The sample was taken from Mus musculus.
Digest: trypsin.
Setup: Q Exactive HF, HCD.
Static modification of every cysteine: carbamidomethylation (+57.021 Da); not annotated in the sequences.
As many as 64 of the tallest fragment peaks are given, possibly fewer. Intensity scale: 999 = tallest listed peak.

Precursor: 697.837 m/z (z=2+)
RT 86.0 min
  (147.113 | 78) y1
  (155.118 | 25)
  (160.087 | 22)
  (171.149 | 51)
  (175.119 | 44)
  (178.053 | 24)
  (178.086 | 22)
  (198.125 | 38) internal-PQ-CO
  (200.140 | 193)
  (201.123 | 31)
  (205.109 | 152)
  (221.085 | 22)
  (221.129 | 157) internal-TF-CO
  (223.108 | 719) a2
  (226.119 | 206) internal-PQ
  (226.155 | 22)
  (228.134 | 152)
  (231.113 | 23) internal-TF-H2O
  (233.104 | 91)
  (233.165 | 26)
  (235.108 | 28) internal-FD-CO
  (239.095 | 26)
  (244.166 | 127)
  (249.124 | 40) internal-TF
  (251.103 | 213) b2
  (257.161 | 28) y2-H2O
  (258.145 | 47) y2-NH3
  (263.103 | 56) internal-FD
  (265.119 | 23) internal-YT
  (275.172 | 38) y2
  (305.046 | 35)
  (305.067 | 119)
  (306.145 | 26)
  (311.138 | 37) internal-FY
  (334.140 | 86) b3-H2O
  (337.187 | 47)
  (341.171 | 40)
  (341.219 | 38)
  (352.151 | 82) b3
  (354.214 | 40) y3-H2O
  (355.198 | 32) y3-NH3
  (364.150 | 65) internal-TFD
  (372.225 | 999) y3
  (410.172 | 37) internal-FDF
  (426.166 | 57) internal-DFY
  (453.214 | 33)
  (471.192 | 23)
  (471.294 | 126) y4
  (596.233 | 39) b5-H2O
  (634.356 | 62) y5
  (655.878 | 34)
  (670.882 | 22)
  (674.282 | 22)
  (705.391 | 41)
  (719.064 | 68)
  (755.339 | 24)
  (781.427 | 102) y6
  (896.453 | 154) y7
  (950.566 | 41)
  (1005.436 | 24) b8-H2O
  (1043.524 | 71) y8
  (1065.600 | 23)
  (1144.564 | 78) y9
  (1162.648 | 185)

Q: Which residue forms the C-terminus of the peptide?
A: Residue: lysine (K).

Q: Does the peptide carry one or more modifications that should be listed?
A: Negative.

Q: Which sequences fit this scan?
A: SYTFDFYVPQK (firm, 99%)